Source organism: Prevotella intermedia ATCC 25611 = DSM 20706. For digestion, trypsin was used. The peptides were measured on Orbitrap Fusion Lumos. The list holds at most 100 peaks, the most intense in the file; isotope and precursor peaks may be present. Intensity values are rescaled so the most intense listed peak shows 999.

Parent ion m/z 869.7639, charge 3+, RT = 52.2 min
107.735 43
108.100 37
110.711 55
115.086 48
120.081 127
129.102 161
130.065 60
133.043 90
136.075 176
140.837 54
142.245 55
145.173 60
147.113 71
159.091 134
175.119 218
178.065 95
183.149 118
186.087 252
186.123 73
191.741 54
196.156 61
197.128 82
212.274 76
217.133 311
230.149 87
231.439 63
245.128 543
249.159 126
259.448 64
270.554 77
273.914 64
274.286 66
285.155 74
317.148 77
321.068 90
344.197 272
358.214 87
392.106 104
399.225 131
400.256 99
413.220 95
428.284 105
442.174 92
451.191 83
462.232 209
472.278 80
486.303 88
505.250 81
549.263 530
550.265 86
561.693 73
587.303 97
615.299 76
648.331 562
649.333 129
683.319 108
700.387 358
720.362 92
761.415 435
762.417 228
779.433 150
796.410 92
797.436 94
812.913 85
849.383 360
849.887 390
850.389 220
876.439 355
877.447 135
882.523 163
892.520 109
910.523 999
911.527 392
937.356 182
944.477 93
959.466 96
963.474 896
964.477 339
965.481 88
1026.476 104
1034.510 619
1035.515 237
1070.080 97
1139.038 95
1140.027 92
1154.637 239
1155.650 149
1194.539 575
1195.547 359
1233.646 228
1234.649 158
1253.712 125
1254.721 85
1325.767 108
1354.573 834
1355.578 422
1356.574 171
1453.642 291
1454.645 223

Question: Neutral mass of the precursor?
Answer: Multiplying (m/z − 1.00728) by 3 gives a neutral mass of 2606.270 Da.

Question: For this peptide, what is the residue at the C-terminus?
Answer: Arginine, symbol R.

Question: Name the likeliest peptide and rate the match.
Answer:
- TKIEDLPIPFVC[+57.0215]C[+57.0215]ASDIVSGTER [99%]

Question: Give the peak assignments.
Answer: 175.119 y1 | 462.232 y4 | 549.263 y5 | 648.331 y6 | 761.415 y7 | 876.439 y8 | 963.474 y9 | 1034.510 y10 | 1194.539 y11 | 1354.573 y12 | 1453.642 y13 | 849.383 y15(2+) | 230.149 b2 | 472.278 b4 | 587.303 b5 | 700.387 b6 | 797.436 b7 | 399.225 b7(2+) | 910.523 b8 | 1154.637 b10 | 1253.712 b11 | 779.433 b7-H2O | 892.520 b8-H2O | 882.523 a8 | 217.133 internal PF-CO | 245.128 internal PF | 321.068 internal C[+57.0215]C[+57.0215] | 344.197 internal PFV | 358.214 internal IPF | 392.106 internal C[+57.0215]C[+57.0215]A | 120.081 F immonium | 133.043 C(cam) immonium | 550.265 y5+i | 649.333 y6+i | 762.417 y7+i | 849.887 y15(2+)+i | 850.389 y15(2+)+2i | 877.447 y8+i | 911.527 b8+i | 964.477 y9+i | 965.481 y9+2i | 1035.515 y10+i | 1155.650 b10+i | 1195.547 y11+i | 1254.721 b11+i | 1355.578 y12+i | 1356.574 y12+2i | 1454.645 y13+i

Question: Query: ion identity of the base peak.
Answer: Identity of m/z 910.523: b8 - the first 8 residues (TKIEDLPI), charge 1+.

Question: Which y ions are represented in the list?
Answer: y1, y4, y5, y6, y7, y8, y9, y10, y11, y12, y13 and y15.

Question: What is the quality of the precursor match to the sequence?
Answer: The expected m/z is 869.7646, making the error -0.8 ppm.